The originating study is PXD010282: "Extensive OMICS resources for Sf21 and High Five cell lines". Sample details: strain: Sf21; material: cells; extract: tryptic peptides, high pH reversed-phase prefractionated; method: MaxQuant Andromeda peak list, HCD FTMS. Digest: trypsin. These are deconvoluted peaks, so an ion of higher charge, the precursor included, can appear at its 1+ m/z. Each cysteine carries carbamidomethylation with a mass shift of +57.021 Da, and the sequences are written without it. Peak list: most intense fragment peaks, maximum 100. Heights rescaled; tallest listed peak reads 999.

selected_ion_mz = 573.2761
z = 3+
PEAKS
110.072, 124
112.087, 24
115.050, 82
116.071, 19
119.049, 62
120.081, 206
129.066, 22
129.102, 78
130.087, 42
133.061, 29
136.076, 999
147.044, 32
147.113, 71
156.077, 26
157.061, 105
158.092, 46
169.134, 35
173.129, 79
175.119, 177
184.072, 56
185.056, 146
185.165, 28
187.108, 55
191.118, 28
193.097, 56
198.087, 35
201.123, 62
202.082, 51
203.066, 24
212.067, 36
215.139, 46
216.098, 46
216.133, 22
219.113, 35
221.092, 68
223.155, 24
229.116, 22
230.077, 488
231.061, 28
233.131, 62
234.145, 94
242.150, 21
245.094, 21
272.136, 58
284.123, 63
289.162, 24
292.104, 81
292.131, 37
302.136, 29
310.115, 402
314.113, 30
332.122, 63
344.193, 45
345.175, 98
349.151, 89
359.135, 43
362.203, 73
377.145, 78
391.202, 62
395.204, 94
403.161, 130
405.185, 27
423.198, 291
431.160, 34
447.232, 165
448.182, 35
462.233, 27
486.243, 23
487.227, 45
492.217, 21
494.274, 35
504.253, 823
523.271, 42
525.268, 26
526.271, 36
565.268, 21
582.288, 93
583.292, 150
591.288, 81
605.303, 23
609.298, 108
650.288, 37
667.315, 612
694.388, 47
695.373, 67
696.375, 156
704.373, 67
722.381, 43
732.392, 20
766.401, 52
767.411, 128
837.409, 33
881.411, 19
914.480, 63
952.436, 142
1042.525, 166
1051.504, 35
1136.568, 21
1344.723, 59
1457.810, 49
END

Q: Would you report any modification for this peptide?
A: No reportable modification.

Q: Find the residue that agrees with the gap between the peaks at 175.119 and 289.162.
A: The two peaks differ by 114.043; this matches asparagine (N), residue mass 114.043.

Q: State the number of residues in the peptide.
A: Residue count: 16.

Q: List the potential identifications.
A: GDHIVSIDDVYGGTNR
Estimated probability: 0.99

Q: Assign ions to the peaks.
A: 136.076 = immonium Y, 504.253 = y5, 667.315 = y6, 310.115 = b3, 423.198 = b4, 175.119 = y1, 447.232 = y4, 952.436 = b9, 110.072 = immonium H, 609.298 = b6, 395.204 = a4, 115.050 = internal-GG, 591.288 = b6-H2O, 292.104 = b3-H2O, 173.129 = internal-SI-CO, 221.092 = internal-YG, 704.373 = b7-H2O, 201.123 = internal-SI, 272.136 = y2-NH3, 193.097 = internal-YG-CO, 187.108 = internal-VS, 694.388 = a7, 216.098 = internal-TN, 158.092 = y1-NH3, 487.227 = y5-NH3, 722.381 = b7, 650.288 = y6-NH3, 1051.504 = b10, 198.087 = internal-TN-H2O, 837.409 = b8, 231.061 = internal-DD, 405.185 = b4-H2O, 289.162 = y2, 203.066 = internal-DD-CO, 112.087 = immonium R-NH3, 486.243 = y5-H2O, 229.116 = internal-ID, 881.411 = y8

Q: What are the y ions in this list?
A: y1, y2, y4, y5, y6 and y8.

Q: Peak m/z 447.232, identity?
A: The ion y4 accounts for m/z 447.232: the last 4 residues (GTNR), charge 1+.

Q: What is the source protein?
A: cystathionine gamma-lyase (LOC118272150, A0A2H1VG61, Spodoptera frugiperda), residues 99 to 114.